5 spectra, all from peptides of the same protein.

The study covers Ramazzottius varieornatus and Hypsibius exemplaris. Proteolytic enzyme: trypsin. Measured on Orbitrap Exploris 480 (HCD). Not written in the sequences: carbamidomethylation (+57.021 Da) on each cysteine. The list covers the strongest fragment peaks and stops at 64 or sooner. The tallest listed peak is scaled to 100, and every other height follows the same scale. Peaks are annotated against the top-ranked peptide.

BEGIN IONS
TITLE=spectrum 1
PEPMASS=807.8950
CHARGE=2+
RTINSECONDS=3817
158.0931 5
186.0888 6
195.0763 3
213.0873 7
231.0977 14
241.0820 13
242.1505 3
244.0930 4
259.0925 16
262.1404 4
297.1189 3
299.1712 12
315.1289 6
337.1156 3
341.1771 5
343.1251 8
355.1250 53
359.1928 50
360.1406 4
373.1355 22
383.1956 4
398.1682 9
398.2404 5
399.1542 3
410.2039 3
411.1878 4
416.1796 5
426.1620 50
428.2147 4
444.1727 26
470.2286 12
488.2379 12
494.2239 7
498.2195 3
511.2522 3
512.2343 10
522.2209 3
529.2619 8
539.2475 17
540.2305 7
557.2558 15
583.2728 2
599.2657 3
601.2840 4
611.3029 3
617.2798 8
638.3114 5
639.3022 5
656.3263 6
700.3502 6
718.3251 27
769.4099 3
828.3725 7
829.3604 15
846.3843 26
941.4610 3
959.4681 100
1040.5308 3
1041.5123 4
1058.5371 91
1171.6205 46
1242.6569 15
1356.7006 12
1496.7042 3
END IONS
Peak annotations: 262.1404 = y2 +DK, 359.1928 = y3 +P, 488.2379 = y4 +E, 617.2798 = y5 +E, 718.3251 = y6 +T, 846.3843 = y7 +Q, 959.4681 = y8 +L, 1058.5371 = y9 +V, 1171.6205 = y10 +L, 1242.6569 = y11 +A, 1356.7006 = y12 +N, 259.0925 = b2 +EE, 373.1355 = b3 +N, 444.1727 = b4 +A, 557.2558 = b5 +L, 656.3263 = b6 +V, 769.4099 = b7 +L, 470.2286 = y4-H2O, 599.2657 = y5-H2O, 828.3725 = y7-H2O, 829.3604 = y7-NH3, 941.4610 = y8-H2O, 1040.5308 = y9-H2O, 1041.5123 = y9-NH3, 241.0820 = b2-H2O, 355.1250 = b3-H2O, 426.1620 = b4-H2O, 539.2475 = b5-H2O, 540.2305 = b5-NH3, 638.3114 = b6-H2O, 639.3022 = b6-NH3, 231.0977 = a2, 416.1796 = a4, 529.2619 = a5, 158.0931 = int(NA-CO), 186.0888 = int(NA), 213.0873 = int(PD), 242.1505 = int(LQ), 244.0930 = int(EN), 297.1189 = int(ENA-H2O), 299.1712 = int(NAL), 315.1289 = int(ENA), 360.1406 = int(TEE), 398.2404 = int(NALV), 428.2147 = int(ENAL)
Call: EENALVLQTEEPDK
Assignment confidence: high, 99%

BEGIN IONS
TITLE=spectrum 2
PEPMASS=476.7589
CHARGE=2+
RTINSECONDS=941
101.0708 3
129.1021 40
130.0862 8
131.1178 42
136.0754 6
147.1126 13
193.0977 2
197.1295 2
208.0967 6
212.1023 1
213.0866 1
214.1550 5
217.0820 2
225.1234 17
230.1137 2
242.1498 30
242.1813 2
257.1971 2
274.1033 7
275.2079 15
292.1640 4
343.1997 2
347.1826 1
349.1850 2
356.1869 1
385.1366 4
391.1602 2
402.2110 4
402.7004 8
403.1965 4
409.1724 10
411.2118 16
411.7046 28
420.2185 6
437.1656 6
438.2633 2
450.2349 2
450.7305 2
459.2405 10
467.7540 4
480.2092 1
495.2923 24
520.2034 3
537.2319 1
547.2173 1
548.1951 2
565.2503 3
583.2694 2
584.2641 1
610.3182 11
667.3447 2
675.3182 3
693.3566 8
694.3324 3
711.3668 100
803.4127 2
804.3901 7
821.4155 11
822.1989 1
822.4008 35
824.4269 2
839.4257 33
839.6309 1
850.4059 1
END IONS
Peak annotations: 147.1126 = y1 +K, 275.2079 = y2 +K, 495.2923 = y4 +GY, 610.3182 = y5 +D, 711.3668 = y6 +T, 356.1869 = y6++, 839.4257 = y7 +Q, 420.2185 = y7++, 242.1498 = b2 +IQ, 343.1997 = b3 +T, 129.1021 = y1-H2O, 130.0862 = y1-NH3, 257.1971 = y2-H2O, 693.3566 = y6-H2O, 347.1826 = y6-H2O++, 821.4155 = y7-H2O, 822.4008 = y7-NH3, 411.2118 = y7-H2O++, 411.7046 = y7-NH3++, 225.1234 = b2-NH3, 214.1550 = a2, 467.7540 = precursor-H2O++, 212.1023 = int(QT-H2O), 217.0820 = int(TD), 230.1137 = int(QT), 274.1033 = int(TDG), 292.1640 = int(YK), 349.1850 = int(GYK), 437.1656 = int(TDGY), 101.0708 = immonium Q, 136.0754 = immonium Y
Call: IQTDGYKK
Assignment confidence: high, 99%

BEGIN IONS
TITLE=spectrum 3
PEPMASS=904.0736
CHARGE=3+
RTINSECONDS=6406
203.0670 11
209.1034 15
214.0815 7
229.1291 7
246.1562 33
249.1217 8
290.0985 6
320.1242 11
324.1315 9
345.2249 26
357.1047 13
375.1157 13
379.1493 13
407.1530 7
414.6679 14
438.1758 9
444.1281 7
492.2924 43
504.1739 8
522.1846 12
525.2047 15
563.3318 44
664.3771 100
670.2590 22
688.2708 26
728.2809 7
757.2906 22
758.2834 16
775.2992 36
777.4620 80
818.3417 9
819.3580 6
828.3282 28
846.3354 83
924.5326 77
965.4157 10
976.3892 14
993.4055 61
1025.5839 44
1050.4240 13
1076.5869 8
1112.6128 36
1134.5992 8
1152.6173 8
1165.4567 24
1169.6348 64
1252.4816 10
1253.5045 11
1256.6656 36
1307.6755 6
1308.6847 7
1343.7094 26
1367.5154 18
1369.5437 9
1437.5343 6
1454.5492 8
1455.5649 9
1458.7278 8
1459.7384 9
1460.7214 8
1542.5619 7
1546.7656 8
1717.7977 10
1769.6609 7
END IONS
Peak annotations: 246.1562 = y2 +AR, 345.2249 = y3 +V, 492.2924 = y4 +F, 563.3318 = y5 +A, 664.3771 = y6 +T, 777.4620 = y7 +L, 924.5326 = y8 +F, 1025.5839 = y9 +T, 1112.6128 = y10 +S, 1169.6348 = y11 +G, 1256.6656 = y12 +S, 1343.7094 = y13 +S, 1458.7278 = y14 +D, 1717.7977 = y17 +GDS, 209.1034 = b2 +HA, 324.1315 = b3 +D, 438.1758 = b4 +N, 525.2047 = b5 +S, 688.2708 = b6 +Y, 775.2992 = b7 +S, 846.3354 = b8 +A, 993.4055 = b9 +F, 1050.4240 = b10 +G, 1165.4567 = b11 +D, 1252.4816 = b12 +S, 1367.5154 = b13 +D, 1454.5492 = b14 +S, 229.1291 = y2-NH3, 1152.6173 = y11-NH3, 670.2590 = b6-H2O, 757.2906 = b7-H2O, 758.2834 = b7-NH3, 379.1493 = b7-H2O++, 828.3282 = b8-H2O, 414.6679 = b8-H2O++, 976.3892 = b9-NH3, 1437.5343 = b14-NH3, 1769.6609 = b18-NH3, 818.3417 = a8, 965.4157 = a9, 203.0670 = int(DS), 249.1217 = int(TF), 290.0985 = int(SDS), 320.1242 = int(FGD), 375.1157 = int(GDSD), 1455.5649 = b14 iso1, 1459.7384 = y14 iso1
Call: HADNSYSAFGDSDSSGSTFLTAFVAR
Assignment confidence: high, 99%

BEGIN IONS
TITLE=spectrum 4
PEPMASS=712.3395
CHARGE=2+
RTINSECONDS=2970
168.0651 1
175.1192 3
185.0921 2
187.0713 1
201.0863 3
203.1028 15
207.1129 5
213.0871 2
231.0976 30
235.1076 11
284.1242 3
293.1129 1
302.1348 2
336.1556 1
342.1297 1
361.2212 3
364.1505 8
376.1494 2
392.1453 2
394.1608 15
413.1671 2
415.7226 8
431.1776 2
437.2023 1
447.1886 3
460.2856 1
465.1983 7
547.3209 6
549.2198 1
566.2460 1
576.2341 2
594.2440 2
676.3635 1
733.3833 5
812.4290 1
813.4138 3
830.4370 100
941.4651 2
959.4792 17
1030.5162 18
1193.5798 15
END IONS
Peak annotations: 175.1192 = y1 +R, 361.2212 = y3 +SV, 460.2856 = y4 +V, 547.3209 = y5 +S, 676.3635 = y6 +E, 733.3833 = y7 +G, 830.4370 = y8 +P, 415.7226 = y8++, 959.4792 = y9 +E, 1030.5162 = y10 +A, 1193.5798 = y11 +Y, 231.0976 = b2 +TE, 394.1608 = b3 +Y, 465.1983 = b4 +A, 594.2440 = b5 +E, 812.4290 = y8-H2O, 813.4138 = y8-NH3, 941.4651 = y9-H2O, 213.0871 = b2-H2O, 376.1494 = b3-H2O, 447.1886 = b4-H2O, 576.2341 = b5-H2O, 203.1028 = a2, 437.2023 = a4, 566.2460 = a5, 187.0713 = int(GE), 201.0863 = int(AE), 207.1129 = int(YA-CO), 235.1076 = int(YA), 284.1242 = int(EPG), 293.1129 = int(EY), 364.1505 = int(EYA), 413.1671 = int(EPGE)
Call: TEYAEPGESVSVR
Assignment confidence: high, 99%

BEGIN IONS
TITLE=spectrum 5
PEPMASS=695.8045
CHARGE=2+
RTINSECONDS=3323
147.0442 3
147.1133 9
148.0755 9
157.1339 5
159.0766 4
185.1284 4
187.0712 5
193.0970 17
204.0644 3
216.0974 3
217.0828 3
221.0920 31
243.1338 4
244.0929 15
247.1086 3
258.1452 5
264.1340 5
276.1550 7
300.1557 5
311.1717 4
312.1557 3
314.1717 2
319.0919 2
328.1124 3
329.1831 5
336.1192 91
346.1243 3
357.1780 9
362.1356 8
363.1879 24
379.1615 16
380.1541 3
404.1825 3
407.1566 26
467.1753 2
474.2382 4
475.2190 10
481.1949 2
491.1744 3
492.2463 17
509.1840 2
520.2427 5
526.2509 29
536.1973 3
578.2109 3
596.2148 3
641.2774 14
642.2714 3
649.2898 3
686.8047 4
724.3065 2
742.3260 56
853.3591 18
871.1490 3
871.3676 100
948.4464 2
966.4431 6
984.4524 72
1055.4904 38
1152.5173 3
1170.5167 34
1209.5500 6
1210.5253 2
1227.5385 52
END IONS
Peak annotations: 147.1133 = y1 +K, 276.1550 = y2 +E, 363.1879 = y3 +S, 526.2509 = y4 +Y, 641.2774 = y5 +D, 742.3260 = y6 +T, 871.3676 = y7 +E, 984.4524 = y8 +L, 1055.4904 = y9 +A, 1170.5167 = y10 +D, 1227.5385 = y11 +G, 221.0920 = b2 +YG, 336.1192 = b3 +D, 407.1566 = b4 +A, 520.2427 = b5 +L, 649.2898 = b6 +E, 258.1452 = y2-H2O, 853.3591 = y7-H2O, 966.4431 = y8-H2O, 193.0970 = a2, 379.1615 = a4, 492.2463 = a5, 686.8047 = precursor-H2O++, 157.1339 = int(AL-CO), 159.0766 = int(DA-CO), 185.1284 = int(AL), 187.0712 = int(DA), 217.0828 = int(TD), 243.1338 = int(LE), 244.0929 = int(GDA), 300.1557 = int(DAL), 314.1717 = int(ALE), 328.1124 = int(ETD-H2O), 346.1243 = int(ETD), 357.1780 = int(GDAL), 467.1753 = int(TDYS)
Call: YGDALETDYSEK
Assignment confidence: high, 99%

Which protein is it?
TEP1-F (RvY_13322, A0A1D1VMF5, Ramazzottius varieornatus).